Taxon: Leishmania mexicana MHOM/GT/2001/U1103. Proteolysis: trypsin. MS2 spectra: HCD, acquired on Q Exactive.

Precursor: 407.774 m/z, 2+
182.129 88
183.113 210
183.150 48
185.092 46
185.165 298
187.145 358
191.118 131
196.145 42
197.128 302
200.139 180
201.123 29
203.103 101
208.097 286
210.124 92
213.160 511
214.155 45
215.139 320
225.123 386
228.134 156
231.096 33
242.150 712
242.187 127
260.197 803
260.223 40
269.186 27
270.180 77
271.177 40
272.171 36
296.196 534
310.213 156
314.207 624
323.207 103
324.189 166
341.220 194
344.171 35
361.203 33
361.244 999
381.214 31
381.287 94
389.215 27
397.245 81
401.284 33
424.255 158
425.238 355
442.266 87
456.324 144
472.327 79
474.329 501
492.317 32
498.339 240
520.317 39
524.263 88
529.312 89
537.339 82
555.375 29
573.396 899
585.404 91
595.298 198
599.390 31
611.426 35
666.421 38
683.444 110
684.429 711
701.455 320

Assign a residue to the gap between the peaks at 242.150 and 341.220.
The gap equals 99.070 and corresponds to valine (V), which has a residue mass of 99.068.

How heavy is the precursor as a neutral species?
Result 813.533 Da; calc: (m/z − 1.00728) × 2.

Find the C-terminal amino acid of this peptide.
Residue: lysine (K).

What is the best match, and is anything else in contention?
{"LQVLTLK": "99%"}

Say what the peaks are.
260.197: y2 | 361.244: y3 | 474.329: y4 | 573.396: y5 | 701.455: y6 | 242.150: b2 | 341.220: b3 | 242.187: y2-H2O | 683.444: y6-H2O | 684.429: y6-NH3 | 225.123: b2-NH3 | 323.207: b3-H2O | 324.189: b3-NH3 | 537.339: b5-H2O | 214.155: a2 | 185.165: internal-VL-CO | 187.145: internal-LT-CO | 197.128: internal-LT-H2O | 200.139: internal-QV-CO | 213.160: internal-VL | 215.139: internal-LT | 228.134: internal-QV | 296.196: internal-VLT-H2O | 314.207: internal-VLT | 442.266: internal-QVLT

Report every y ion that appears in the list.
y2, y3, y4, y5 and y6.

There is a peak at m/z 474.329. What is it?
mz=474.329; ion=y4; description=the last 4 residues (LTLK), charge 1+

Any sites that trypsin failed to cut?
None present.